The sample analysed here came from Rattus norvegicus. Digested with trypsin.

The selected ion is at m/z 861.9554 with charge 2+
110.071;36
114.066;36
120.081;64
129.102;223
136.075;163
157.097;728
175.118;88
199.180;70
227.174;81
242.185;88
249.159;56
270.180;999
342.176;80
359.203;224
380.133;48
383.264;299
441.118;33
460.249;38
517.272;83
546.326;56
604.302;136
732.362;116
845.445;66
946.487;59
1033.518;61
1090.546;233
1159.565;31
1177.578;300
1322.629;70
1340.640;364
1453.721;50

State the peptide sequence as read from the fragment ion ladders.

With a charge of 2+, the precursor at m/z 861.9554 amounts to 1721.896 Da as a neutral molecule.

y series from the C-terminal end, starting value H2O + H+ (19.018):
y1 175.118: +156.100 = R
y3 359.203: +184.085 = tentatively P + S, order unknown
y4 460.249: +101.046 = T
y5 517.272: +57.023 = G
y6 604.302: +87.030 = S
y7 732.362: +128.060 = Q
y8 845.445: +113.083 = L/I
y9 946.487: +101.042 = T
y10 1033.518: +87.031 = S
y11 1090.546: +57.028 = G
y12 1177.578: +87.032 = S
y13 1340.640: +163.062 = Y
y14 1453.721: +113.081 = L/I
MH+ exceeds the last y ion by 269.18, corresponding to tentatively L/I + R, order unknown

b series from the N-terminal end, starting value H+ (1.007):
b(n) 157.097: +156.090 = tentatively R, or G + V, order unknown
b(n) 270.180: +113.083 = L/I
b(n) 383.264: +113.084 = L/I
b(n) 546.326: +163.062 = Y

Partial sequence: {156.090}LLYSGSTLQSGT{184.085}R. Any L could be I.

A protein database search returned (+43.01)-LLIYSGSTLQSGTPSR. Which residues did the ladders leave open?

156.090 = (+43.01)-L (calculated 156.090)
184.085 = PS (calculated 184.085)
Its calculated mass is 1721.895 Da, and the precursor gives 1721.896.

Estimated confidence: fairly high, 90%
Fragment annotation: 175.118 y1 +R; 359.203 y3 +PS; 460.249 y4 +T; 517.272 y5 +G; 604.302 y6 +S; 732.362 y7 +Q; 845.445 y8 +L; 946.487 y9 +T; 1033.518 y10 +S; 1090.546 y11 +G; 1177.578 y12 +S; 1340.640 y13 +Y; 1453.721 y14 +I; 157.097 b1 +(+43.01)-L; 270.180 b2 +L; 383.264 b3 +I; 546.326 b4 +Y; 342.176 y3-NH3; 1159.565 y12-H2O; 1322.629 y13-H2O; 129.102 a1; 242.185 a2; 199.180 internal-LI-CO; 227.174 internal-LI; 136.075 Y immonium